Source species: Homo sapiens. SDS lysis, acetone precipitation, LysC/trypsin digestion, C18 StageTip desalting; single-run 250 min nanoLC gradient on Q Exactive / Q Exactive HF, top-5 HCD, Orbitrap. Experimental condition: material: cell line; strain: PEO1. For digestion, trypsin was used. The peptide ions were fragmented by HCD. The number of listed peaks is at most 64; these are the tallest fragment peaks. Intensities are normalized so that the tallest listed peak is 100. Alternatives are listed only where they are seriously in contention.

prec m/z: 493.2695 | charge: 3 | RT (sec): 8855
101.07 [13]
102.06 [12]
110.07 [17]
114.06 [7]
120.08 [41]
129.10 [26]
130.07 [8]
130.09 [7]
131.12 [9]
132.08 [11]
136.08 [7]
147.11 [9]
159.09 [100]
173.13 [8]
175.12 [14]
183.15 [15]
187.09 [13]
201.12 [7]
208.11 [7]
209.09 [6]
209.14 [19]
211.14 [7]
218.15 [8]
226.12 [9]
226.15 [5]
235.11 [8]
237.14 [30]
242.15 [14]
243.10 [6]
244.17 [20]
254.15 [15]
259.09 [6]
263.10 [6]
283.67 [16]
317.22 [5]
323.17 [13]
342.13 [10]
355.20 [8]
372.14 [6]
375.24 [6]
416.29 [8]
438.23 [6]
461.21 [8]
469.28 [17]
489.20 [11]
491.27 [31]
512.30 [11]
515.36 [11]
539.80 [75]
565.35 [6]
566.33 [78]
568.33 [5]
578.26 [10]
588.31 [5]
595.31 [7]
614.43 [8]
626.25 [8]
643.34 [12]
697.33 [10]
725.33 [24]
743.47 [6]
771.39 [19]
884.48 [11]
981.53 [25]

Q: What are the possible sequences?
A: ASLQPPLQMHLSR 0.99

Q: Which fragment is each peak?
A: imm Q 101.07 | imm H 110.07 | y1 175.12 | a3 244.17 | b3-H2O 254.15 | internal QPP 323.17 | y3 375.24 | y8^2 491.27 | y4 512.30 | y9^2 539.80 | y10-NH3^2 595.31 | y5 643.34 | y6 771.39 | y7 884.48 | y8 981.53

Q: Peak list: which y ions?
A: y1, y3, y4, y5, y6, y7, y8 and y9.

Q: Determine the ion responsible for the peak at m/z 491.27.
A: The peak at m/z 491.27 comes from y8^2, that is, the last 8 residues (PLQMHLSR), charge 2+.

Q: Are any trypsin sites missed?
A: Missed cleavages: none.